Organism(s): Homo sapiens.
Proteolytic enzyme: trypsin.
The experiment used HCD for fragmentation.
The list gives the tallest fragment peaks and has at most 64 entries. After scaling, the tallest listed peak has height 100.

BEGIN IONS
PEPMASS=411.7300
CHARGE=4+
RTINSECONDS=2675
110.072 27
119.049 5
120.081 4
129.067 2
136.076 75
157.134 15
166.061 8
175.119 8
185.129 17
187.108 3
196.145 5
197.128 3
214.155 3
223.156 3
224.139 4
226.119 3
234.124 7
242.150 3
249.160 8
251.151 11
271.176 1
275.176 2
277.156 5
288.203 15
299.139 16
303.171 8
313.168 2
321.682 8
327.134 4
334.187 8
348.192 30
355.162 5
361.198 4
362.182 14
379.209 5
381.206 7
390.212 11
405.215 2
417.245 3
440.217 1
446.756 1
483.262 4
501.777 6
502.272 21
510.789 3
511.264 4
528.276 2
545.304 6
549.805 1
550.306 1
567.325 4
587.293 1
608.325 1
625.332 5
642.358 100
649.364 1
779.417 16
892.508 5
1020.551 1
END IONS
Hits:
1) ALYYLQIHPQELR	0.99
Formula: C77H118N20O20; Precursor mass error: +4.7 ppm; Cleavages seen: 11 of 12; Source protein: DNA damage-binding protein 1 (DDB1, Q16531); Species: Homo sapiens; Observed mass: 1642.891 Da
Identified fragments:
175.119 y(1)
288.203 y(2)
417.245 y(3)
545.304 y(4)
642.358 y(5)
321.682 y(5) 2+
779.417 y(6)
390.212 y(6) 2+
892.508 y(7)
446.756 y(7) 2+
1020.551 y(8)
510.789 y(8) 2+
567.325 y(9) 2+
185.129 b(2)
348.192 b(3)
511.264 b(4)
501.777 b(8) 2+
550.306 b(9) 2+
271.176 y(2)-NH3
528.276 y(4)-NH3
625.332 y(5)-NH3
313.168 y(5)-NH3 2+
381.206 y(6)-H2O 2+
502.272 y(8)-NH3 2+
157.134 a(2)
483.262 a(4)
214.155 internal LQ-CO
223.156 internal IH-CO
226.119 internal PQ
242.150 internal LQ
249.160 internal LY-CO
251.151 internal IH
277.156 internal LY
299.139 internal YY-CO
327.134 internal YY
355.162 internal PQE
379.209 internal QIH
405.215 internal YLQ
440.217 internal LYY
110.072 immonium H
136.076 immonium Y